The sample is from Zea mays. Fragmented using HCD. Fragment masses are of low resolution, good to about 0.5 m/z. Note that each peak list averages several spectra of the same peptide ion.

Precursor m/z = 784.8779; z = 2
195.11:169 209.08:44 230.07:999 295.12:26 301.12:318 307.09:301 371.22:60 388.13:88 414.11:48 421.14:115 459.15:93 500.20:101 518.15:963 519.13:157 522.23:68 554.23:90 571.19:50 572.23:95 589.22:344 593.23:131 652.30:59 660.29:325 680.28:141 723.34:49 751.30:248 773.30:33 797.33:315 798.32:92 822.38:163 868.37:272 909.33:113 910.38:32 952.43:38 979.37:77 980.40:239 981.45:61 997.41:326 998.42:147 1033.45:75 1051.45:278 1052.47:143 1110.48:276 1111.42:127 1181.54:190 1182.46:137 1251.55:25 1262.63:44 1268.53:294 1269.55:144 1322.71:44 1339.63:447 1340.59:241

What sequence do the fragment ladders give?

The precursor ion at m/z 784.8779 carries charge 2+, so its neutral mass is 1567.741 Da.

y series (read from the C-terminus; start 19.018, water plus a proton):
y 307.09: +288.07 = a stretch of undetermined residues
y 421.14: +114.05 = N
y 518.15: +97.01 = P
y 589.22: +71.07 = A
y 660.29: +71.07 = A
y 797.33: +137.04 = H
y 868.37: +71.04 = A
y 997.41: +129.04 = E
y 1110.48: +113.07 = L/I
y 1181.54: +71.06 = A
y 1268.53: +86.99 = S
y 1339.63: +71.10 = A
Remaining mass between the last y ion and MH+: 229.12 = a gap that may be D + N, or K/Q + T (this step gives no order)

The b ions, taken from the N-terminus, build up from a proton (1.007):
b2 230.07: +229.06 = a gap that may be D + N, or K/Q + T (this step gives no order)
b3 301.12: +71.05 = A
b4 388.13: +87.01 = S
b5 459.15: +71.02 = A
b6 572.23: +113.08 = L/I
b 909.33: +337.10 = a stretch of undetermined residues
b 980.40: +71.07 = A
b 1051.45: +71.05 = A
b 1262.63: +211.18 = a gap that may be N + P (this step gives no order)
Remaining mass between the last b ion and MH+ - H2O: 288.11 = a stretch of undetermined residues

So far the sequence reads <229.06>ASALEAHAAPN<288.07>, with masses in place of the unread parts. Read L as L or I.

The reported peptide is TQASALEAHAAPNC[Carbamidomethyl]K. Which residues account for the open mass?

229.06: TQ, 229.106 by calculation
288.07: C[Carbamidomethyl]K, 288.126 by calculation
Its calculated mass is 1567.741 Da, and the precursor gives 1567.741.

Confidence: 99%
Fragment ions:
230.07 → b2
301.12 → b3
307.09 → y2
371.22 → b4-NH3
388.13 → b4
421.14 → y3
459.15 → b5
500.20 → y4-H2O
518.15 → y4
519.13 → y4 iso1
554.23 → b6-H2O
571.19 → y5-H2O
572.23 → b6
589.22 → y5
660.29 → y6
797.33 → y7
798.32 → y7 iso1
868.37 → y8
909.33 → b9
910.38 → b9 iso1
952.43 → a10
979.37 → y9-H2O
980.40 → b10
981.45 → b10 iso1
997.41 → y9
998.42 → y9 iso1
1033.45 → b11-H2O
1051.45 → b11
1052.47 → b11 iso1
1110.48 → y10
1111.42 → y10 iso1
1181.54 → y11
1182.46 → y11 iso1
1251.55 → y12-NH3
1262.63 → b13
1268.53 → y12
1269.55 → y12 iso1
1322.71 → y13-NH3
1339.63 → y13
1340.59 → y13 iso1